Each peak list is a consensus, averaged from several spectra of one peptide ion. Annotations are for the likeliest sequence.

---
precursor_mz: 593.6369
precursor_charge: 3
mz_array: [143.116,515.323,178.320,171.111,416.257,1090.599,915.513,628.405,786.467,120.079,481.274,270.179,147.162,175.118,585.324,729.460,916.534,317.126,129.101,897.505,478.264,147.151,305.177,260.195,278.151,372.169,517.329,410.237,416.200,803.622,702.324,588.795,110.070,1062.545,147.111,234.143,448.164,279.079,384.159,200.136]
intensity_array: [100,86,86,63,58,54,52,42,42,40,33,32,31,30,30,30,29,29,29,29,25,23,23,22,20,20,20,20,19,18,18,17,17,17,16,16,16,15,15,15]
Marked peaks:
- y_1 +R, 175.118
- y_3 +QI, 416.257
- y_4 +V, 515.323
- y_5 +L, 628.405
- y_6 +T, 729.460
- y_7 +G, 786.467
- y_8 +E, 915.513
- y_9 +M(+15.99), 1062.545
- b_2 +GL, 171.111
- b_3 +V, 270.179
- y_8-H2O, 897.505
- a_2, 143.116
- int. MM(+15.99), 279.079
- int. AMN, 317.126
- int. AMNM, 448.164
Peptide: GLVAMNMM(+15.99)EGTLVQIR (70%) or GLVAM(+15.99)NMMEGTLVQIR (15%) or GLVAMNM(+15.99)MEGTLVQIR (10%)
Source protein: Fumarate reductase flavoprotein subunit (frdA, P00363) | Residues: 170-185

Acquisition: The analysed material came from Escherichia coli. Fragmentation mode: HCD.